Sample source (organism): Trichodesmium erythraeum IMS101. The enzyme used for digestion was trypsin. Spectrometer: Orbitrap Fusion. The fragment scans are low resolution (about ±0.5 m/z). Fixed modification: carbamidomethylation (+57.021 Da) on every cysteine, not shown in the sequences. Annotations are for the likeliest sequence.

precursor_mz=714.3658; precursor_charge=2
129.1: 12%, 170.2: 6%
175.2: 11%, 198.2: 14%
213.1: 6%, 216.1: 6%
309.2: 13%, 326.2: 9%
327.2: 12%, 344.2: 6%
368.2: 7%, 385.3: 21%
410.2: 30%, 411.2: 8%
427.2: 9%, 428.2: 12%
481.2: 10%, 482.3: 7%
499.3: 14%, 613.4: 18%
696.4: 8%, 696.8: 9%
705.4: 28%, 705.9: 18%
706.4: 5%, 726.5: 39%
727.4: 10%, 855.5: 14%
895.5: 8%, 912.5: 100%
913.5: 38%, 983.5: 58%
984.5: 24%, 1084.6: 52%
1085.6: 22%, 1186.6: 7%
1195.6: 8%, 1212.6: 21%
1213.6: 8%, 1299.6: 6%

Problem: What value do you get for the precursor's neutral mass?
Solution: 1426.717 Da, found by subtracting 1.00728 from the m/z and multiplying the difference by 2.

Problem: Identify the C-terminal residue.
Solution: R, arginine.

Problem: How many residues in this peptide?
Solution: 13 amino acid residues.

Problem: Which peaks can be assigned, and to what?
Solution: 175.2 = y1 | 385.3 = y3 | 499.3 = y4 | 613.4 = y5 | 726.5 = y6 | 855.5 = y7 | 912.5 = y8 | 983.5 = y9 | 1084.6 = y10 | 1212.6 = y11 | 1299.6 = y12 | 216.1 = b2 | 344.2 = b3 | 368.2 = y3-NH3 | 481.2 = y4-H2O | 895.5 = y8-NH3 | 1195.6 = y11-NH3 | 198.2 = b2-H2O | 326.2 = b3-H2O | 327.2 = b3-NH3 | 427.2 = b4-H2O | 428.2 = b4-NH3 | 705.4 = precursor-H2O 2+ | 727.4 = y6 iso1 | 913.5 = y8 iso1 | 984.5 = y9 iso1 | 1085.6 = y10 iso1 | 1213.6 = y11 iso1

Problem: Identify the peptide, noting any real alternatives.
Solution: QSQTAGELNNPIR [secure, 99%]

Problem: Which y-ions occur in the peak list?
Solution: y1, y3, y4, y5, y6, y7, y8, y9, y10, y11 and y12.

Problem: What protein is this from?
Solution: Ferredoxin--NADP reductase (Tery_3658, Q10YF4), residues 35 to 47.